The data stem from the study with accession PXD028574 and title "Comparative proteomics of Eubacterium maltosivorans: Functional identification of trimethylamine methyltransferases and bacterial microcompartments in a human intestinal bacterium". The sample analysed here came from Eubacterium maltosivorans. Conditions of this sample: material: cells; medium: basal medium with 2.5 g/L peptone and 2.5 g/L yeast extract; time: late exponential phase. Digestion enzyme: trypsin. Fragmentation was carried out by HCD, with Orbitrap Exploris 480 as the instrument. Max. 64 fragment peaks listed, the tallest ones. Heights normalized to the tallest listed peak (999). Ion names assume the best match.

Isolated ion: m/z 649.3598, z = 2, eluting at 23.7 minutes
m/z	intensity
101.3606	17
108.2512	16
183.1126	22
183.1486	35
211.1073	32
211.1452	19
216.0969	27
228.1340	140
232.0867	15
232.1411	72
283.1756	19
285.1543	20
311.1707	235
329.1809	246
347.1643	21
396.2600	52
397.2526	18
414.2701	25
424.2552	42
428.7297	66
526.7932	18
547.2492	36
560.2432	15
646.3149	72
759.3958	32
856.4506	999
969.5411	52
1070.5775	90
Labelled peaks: 232.1411 y2, 347.1643 y3, 547.2492 y5, 646.3149 y6, 759.3958 y7, 856.4506 y8, 428.7297 y8 2+, 969.5411 y9, 1070.5775 y10, 228.1340 b2, 329.1809 b3, 526.7932 y10-H2O 2+, 211.1073 b2-NH3, 311.1707 b3-H2O, 424.2552 b4-H2O, 183.1486 internal LP-CO, 211.1452 internal LP, 216.0969 internal NT
Putative peptide: LNTLPIVAEDGR (99%)
Modified residues: none | Formula: C56H96N16O19 | Calculated monoisotopic mass: 1296.7038 Da | Precursor error: +1.0 ppm | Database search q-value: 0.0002 | From protein: IMP dehydrogenase (CPZ25_008460, A0A4P9C9K0) | Residues: 194-205 | Measured neutral mass: 1296.705 Da | Residues the ladder does not order: L1-N2, A8-E9, G11-R12